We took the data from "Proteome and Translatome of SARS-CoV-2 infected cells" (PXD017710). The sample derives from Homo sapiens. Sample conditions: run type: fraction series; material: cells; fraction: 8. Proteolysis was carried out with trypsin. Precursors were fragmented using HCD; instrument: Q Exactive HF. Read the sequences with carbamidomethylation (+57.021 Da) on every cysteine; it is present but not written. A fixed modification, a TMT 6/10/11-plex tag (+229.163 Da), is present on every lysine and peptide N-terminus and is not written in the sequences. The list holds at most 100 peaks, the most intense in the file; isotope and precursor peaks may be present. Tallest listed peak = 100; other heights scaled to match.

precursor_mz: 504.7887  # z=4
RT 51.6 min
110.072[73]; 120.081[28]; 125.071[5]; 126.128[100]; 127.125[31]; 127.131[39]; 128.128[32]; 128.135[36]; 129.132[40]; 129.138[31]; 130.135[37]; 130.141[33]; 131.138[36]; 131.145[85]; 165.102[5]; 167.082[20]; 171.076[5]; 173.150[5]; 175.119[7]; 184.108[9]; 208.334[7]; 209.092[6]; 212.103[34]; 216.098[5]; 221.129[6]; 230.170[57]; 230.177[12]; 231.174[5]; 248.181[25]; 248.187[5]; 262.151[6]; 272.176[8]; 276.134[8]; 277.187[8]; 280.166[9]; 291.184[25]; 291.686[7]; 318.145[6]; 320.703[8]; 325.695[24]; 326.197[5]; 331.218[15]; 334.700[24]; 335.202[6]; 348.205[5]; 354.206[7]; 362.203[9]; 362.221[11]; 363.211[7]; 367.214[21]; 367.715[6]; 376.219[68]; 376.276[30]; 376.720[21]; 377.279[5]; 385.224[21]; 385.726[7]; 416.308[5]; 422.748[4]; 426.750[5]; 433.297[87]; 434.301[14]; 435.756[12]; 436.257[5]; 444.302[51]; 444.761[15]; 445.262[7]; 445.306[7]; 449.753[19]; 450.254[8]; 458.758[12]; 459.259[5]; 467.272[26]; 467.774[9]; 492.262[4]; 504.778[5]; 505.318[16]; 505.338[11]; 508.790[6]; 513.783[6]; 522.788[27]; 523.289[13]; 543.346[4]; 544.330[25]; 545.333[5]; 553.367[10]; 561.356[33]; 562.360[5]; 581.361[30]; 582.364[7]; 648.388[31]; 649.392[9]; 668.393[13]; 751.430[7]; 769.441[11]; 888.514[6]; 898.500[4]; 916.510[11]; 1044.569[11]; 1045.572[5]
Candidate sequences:
#1 TLHSTFQPNISQGK (99%)
Molecular formula: C84[13C]8H148N22[15N]2O26 | Bond coverage: 11 of 13 | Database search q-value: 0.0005 | Protein match: Myoferlin (MYOF, Q9NZM1) | Position in protein: 1746-1759 | Species: Homo sapiens | Measured neutral mass: 2015.126 Da
Labelled peaks: tag reporter = 126.128; y2 = 433.297; tag reporter = 131.145; immonium H = 110.072; b5-H2O++ = 376.219; whole tag = 230.170; b2 = 444.302; tag reporter = 129.132; tag reporter = 127.131; tag reporter = 130.135; tag reporter = 131.138; tag reporter = 128.135; int(PN) = 212.103; y3 = 561.356; tag reporter = 130.141; tag reporter = 128.128; tag reporter = 129.138; y4 = 648.388; tag reporter = 127.125; y1 = 376.276; b3 = 581.361; immonium F = 120.081; b7++ = 522.788; b3++ = 291.184; y3-NH3 = 544.330; b4++ = 334.700; b4-H2O++ = 325.695; b5++ = 385.224; b5-H2O++ M+1 = 376.720; b6-H2O++ = 449.753; b1 = 331.218; y2 M+1 = 434.301; b4 = 668.393; b7++ M+1 = 523.289; b6++ = 458.758; b6 = 916.510; b7 = 1044.569; b5 = 769.441; a3 = 553.367; int(PN-CO) = 184.108; y4 M+1 = 649.392; b6-H2O++ M+1 = 450.254; int(FQ) = 276.134; b5-H2O = 751.430; b3++ M+1 = 291.686; b3 M+1 = 582.364; b2 M+1 = 445.306; b5++ M+1 = 385.726; b4++ M+1 = 335.202; b7-H2O++ = 513.783; a6 = 888.514; a2 = 416.308; b7 M+1 = 1045.572; y1 M+1 = 377.279; int(SQ) = 216.098; b6++ M+1 = 459.259; y3 M+1 = 562.360; whole tag M+1 = 231.174; y3-NH3 M+1 = 545.333; b4-H2O++ M+1 = 326.197; b6-H2O = 898.500; y3-H2O = 543.346